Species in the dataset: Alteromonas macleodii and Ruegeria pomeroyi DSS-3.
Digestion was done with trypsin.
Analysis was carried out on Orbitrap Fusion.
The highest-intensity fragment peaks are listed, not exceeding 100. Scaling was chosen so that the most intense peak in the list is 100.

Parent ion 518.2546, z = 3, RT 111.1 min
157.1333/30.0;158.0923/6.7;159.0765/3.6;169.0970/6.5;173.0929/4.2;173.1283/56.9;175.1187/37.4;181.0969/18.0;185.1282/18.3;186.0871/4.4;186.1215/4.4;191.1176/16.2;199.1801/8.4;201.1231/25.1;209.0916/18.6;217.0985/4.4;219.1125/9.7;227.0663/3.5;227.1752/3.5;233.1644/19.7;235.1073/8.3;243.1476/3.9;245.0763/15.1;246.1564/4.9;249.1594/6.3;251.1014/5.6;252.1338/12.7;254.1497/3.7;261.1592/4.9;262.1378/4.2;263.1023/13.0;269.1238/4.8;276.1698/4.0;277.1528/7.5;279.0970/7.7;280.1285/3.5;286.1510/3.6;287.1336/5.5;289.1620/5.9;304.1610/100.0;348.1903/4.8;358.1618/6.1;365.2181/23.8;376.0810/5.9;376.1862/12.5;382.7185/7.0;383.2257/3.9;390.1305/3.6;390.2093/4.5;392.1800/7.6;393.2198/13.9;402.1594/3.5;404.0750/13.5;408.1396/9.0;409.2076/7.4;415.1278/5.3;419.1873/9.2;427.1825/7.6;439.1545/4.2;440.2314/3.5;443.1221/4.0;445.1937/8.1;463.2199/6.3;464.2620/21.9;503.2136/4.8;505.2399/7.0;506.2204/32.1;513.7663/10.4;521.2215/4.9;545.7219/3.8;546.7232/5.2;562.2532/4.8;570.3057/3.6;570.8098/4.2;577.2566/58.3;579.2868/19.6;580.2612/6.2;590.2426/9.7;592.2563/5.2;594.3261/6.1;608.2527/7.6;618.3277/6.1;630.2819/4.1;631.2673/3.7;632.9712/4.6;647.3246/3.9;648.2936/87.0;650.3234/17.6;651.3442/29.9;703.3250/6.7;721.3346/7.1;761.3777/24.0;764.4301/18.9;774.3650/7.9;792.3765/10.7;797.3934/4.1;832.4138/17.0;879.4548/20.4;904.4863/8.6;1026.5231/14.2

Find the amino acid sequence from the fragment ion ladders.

Precursor neutral mass is 1551.742 Da (m/z 518.2546, charge state 3+).

Beginning at water plus a proton (19.018), read the y ions from the C-terminus:
y1 175.1187: +156.1009 = R
y2 304.1610: +129.0423 = E
y3 419.1873: +115.0263 = D
y4 506.2204: +87.0331 = S
y5 577.2566: +71.0362 = A
y6 648.2936: +71.0370 = A
y7 761.3777: +113.0841 = L/I
y8 832.4138: +71.0361 = A
Interval from the last y ion to the full peptide (MH+): 720.34 = an open gap

b series read N-terminus first; origin at a proton (1.007):
b2 201.1231: +200.1158 = a gap, perhaps L/I + S, or T + V
b4 445.1937: +244.0706 = a gap, perhaps D + E, or M(+15.99) + P
b5 608.2527: +163.0590 = Y
b6 721.3346: +113.0819 = L/I
b7 792.3765: +71.0419 = A

Putting the steps together: [200.1158 Da][244.0706 Da]YLALAASDER. This is not a full sequence. L is written for L/I.

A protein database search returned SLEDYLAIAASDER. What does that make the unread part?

200.1158 Da is SL, whose residues add up to 200.116.
244.0706 Da is ED, whose residues add up to 244.070.
Peptide mass: 1551.742 Da (calculated).

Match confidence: very high
Peaks accounted for:
ion	m/z
int. LA-CO	157.1333
y1-NH3	158.0923
int. AS	159.0765
a2	173.1283
y1	175.1187
int. LA	185.1282
b2	201.1231
int. ED-H2O	227.0663
int. ED	245.0763
int. YL-CO	249.1594
int. DY-CO	251.1014
int. YL	277.1528
int. DY	279.0970
y5-H2O++	280.1285
y2-H2O	286.1510
y2-NH3	287.1336
y2	304.1610
int. YLA	348.1903
int. LED	358.1618
int. EDY-H2O	390.1305
int. DYL	392.1800
y3-NH3	402.1594
int. EDY	408.1396
y3	419.1873
b4-H2O	427.1825
b4	445.1937
int. DYLA	463.2199
y4	506.2204
int. LEDY	521.2215
y5	577.2566
a5	580.2612
b5-H2O	590.2426
b5	608.2527
y6-H2O	630.2819
y6-NH3	631.2673
y6	648.2936
b6-H2O	703.3250
b6	721.3346
y7	761.3777
b7-H2O	774.3650
b7	792.3765
y8	832.4138